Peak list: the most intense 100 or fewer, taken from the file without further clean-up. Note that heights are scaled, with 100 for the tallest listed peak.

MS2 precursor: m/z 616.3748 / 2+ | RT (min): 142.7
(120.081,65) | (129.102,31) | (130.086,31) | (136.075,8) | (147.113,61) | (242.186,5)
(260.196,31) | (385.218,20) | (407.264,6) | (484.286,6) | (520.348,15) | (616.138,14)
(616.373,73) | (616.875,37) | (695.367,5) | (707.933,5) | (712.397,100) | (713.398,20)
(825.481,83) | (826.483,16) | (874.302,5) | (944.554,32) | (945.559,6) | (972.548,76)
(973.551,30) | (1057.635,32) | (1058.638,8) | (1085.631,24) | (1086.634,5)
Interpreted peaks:
ion	m/z
y1	147.113
y2	260.196
y3	407.264
y4	520.348
b3	385.218
b4	484.286
b6	712.397
b7	825.481
b8	972.548
b9	1085.631
y1-H2O	129.102
y1-NH3	130.086
y2-H2O	242.186
y9-H2O	1057.635
b6-NH3	695.367
a8	944.554
p²⁺	616.373
imm(F)	120.081
p²⁺ 13C	616.875
b6 13C	713.398
b7 13C	826.483
a8 13C	945.559
b8 13C	973.551
y9-H2O 13C	1058.638
b9 13C	1086.634
Suggested sequence: RLDVIDLFLK
Est. probability: 0.99
Elemental formula: C58H98N14O15 | Bond coverage: 6 of 9 | Observed mass: 1230.735 Da

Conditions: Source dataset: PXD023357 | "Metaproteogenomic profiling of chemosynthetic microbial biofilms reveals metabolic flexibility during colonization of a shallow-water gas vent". Metaproteogenomic study of filamentous chemosynthetic microbial biofilms at a shallow-water CO2/H2S gas vent, comparing a young biofilm (grown 4 days on glass slides) with an established filament community on rocks. One sample of each stage was analysed by label-free metaproteomics, with metagenomes used for protein identification. Sample details: organism: microbial mat metagenome (Epsilon- and Gammaproteobacteria); material: filamentous microbial biofilm; setting: shallow-water marine gas vent, about 3 m depth; extract: total protein, Laemmli buffer and urea, in-gel trypsin digest; method: label-free nanoLC-MS/MS, C18, Q Exactive HF, data-dependent acquisition. The protease here was trypsin.